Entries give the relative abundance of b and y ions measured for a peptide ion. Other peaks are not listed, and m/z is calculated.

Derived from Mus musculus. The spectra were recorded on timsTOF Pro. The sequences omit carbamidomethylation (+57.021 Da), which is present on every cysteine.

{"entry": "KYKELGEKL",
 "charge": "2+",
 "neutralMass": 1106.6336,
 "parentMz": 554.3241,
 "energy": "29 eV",
 "mz_values": [420.261,446.261,549.303,559.345,662.387,688.388,816.483,848.451,979.546],
 "intensity_values": [1364,9395,6362,7729,1364,6060,8789,10000,5454],
 "ann": ["b3","y4","b4","y5","b5","y6","y7","b7","y8"]}

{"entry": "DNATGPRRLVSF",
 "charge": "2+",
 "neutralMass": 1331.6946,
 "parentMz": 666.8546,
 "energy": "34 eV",
 "mz_values": [301.114,352.187,402.162,459.183,556.236,621.372,712.337,777.473,868.438,874.526,931.547,981.522,1032.595,1080.591],
 "intensity_values": [8335,5249,10000,4583,3999,4751,1917,917,833,5918,5249,1583,3250,833],
 "ann": ["b3","y3","b4","b5","b6","y5","b7","y6","b8","y7","y8","b9","y9","b10"]}

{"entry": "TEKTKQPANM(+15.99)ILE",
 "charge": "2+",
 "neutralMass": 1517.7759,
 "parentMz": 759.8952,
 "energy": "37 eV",
 "mz_values": [359.193,460.240,521.264,588.335,635.307,716.394,803.397,813.446,884.484,931.455,998.527],
 "intensity_values": [10000,7549,3396,5757,4529,6133,6885,2642,3396,2925,4434],
 "ann": ["b3","b4","y4","b5","y5","b6","y7","b7","b8","y8","b9"]}

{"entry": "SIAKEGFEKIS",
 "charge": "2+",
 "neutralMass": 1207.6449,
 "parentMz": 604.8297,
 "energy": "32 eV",
 "mz_values": [347.229,400.255,476.271,529.298,586.320,680.361,733.388,809.404,862.430,937.499,990.525,1008.536,1103.609],
 "intensity_values": [5825,7910,3735,6484,8130,4724,6592,10000,3955,4614,7803,4834,7690],
 "ann": ["y3","b4","y4","b5","b6","y6","b7","y7","b8","y8","b9","y9","b10"]}

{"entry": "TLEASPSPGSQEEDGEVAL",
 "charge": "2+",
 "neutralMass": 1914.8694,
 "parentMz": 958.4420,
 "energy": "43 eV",
 "mz_values": [302.207,344.182,415.219,502.251,686.336,989.442,1055.500],
 "intensity_values": [5635,3909,5361,6636,10000,2000,5273],
 "ann": ["y3","b3","b4","b5","b7","y9","b11"]}

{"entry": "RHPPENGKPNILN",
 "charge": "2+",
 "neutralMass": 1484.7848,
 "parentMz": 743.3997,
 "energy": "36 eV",
 "mz_values": [359.229,391.220,473.272,488.273,570.325,617.315,731.358,755.441,788.380,916.475],
 "intensity_values": [4663,4233,3005,552,7671,736,3252,3252,3987,10000],
 "ann": ["y3","b3","y4","b4","y5","b5","b6","y7","b7","b8"]}

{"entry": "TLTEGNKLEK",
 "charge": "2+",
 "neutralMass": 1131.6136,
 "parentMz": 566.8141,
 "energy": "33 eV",
 "mz_values": [616.294,631.377,688.399,817.441,857.473,918.489,1031.573],
 "intensity_values": [714,4480,3052,3767,3506,10000,2467],
 "ann": ["b6","y5","y6","y7","b8","y8","y9"]}

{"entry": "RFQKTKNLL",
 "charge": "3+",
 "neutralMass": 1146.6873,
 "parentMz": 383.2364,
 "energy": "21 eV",
 "mz_values": [359.229,395.240,432.235,452.262,487.324,508.804,560.330,588.372,661.378,789.473],
 "intensity_values": [3562,5000,7534,4246,1781,10000,4727,3289,4314,1849],
 "ann": ["y3","b6(2+)","b3","b7(2+)","y4","b8(2+)","b4","y5","b5","b6"]}

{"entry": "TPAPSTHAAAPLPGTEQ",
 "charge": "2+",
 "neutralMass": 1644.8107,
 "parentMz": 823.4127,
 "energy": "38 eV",
 "mz_values": [367.198,377.167,434.188,454.230,531.241,555.277,644.325,692.336,741.378,763.373,812.415,834.410,883.452,905.448,954.489,1002.500],
 "intensity_values": [641,1014,788,574,10000,1014,614,1309,3564,1376,761,801,895,2042,587,467],
 "ann": ["b4","y3","y4","b5","y5","b6","y6","b7","y7","b8","y8","b9","y9","b10","y10","b11"]}

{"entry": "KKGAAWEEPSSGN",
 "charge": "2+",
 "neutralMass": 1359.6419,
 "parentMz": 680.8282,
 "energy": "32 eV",
 "mz_values": [364.146,385.256,456.293,461.199,590.242,642.372,719.284,771.415,900.457,905.364,997.510,1047.438,1084.542],
 "intensity_values": [4077,3542,7134,10000,3154,2185,2524,4175,6357,3108,1893,1165,1990],
 "ann": ["y4","b4","b5","y5","y6","b6","y7","b7","b8","y8","b9","y10","b10"]}

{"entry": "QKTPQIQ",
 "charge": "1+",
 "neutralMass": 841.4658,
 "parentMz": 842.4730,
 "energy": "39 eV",
 "mz_values": [358.208,388.219,485.272,583.320,586.320,696.404,714.414],
 "intensity_values": [6973,3887,10000,4172,4685,4229,571],
 "ann": ["b3","y3","y4","b5","y5","b6","y6"]}